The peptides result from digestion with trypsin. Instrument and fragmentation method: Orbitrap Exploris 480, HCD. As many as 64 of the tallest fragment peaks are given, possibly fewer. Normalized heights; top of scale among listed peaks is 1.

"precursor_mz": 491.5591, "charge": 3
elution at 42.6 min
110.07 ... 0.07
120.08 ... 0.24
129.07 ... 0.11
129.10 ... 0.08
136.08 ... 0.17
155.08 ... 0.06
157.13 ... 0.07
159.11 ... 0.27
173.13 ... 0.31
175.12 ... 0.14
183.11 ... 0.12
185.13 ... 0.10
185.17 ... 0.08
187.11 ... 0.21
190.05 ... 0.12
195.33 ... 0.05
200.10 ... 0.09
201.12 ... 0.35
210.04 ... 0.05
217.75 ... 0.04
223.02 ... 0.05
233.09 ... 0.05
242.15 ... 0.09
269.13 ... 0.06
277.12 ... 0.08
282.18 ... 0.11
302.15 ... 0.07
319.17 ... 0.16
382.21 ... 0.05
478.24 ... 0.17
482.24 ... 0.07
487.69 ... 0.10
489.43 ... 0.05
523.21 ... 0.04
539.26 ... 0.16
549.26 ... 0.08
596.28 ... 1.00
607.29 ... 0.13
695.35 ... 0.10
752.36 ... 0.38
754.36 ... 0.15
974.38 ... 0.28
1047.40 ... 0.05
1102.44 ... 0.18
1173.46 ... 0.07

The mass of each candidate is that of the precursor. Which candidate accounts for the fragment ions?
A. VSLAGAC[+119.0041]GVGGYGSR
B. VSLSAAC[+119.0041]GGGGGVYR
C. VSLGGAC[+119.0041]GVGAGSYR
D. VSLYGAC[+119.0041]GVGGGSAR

VSLAGAC[+119.0041]GVGGYGSR, labeled A.

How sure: 90%
Fragment ions: 129.07 -> int AG, 136.08 -> Y immonium, 157.13 -> int LA-CO, 159.11 -> a2, 173.13 -> int SL-CO, 175.12 -> y1, 183.11 -> int SL-H2O, 185.13 -> int LA, 187.11 -> b2, 200.10 -> int AGA, 201.12 -> int SL, 242.15 -> int LAG, 282.18 -> b3-H2O, 302.15 -> y3-NH3, 319.17 -> y3, 482.24 -> y4, 487.69 -> y9 2+, 523.21 -> y10 2+, 539.26 -> y5, 596.28 -> y6, 695.35 -> y7, 752.36 -> y8, 974.38 -> y9, 1102.44 -> y11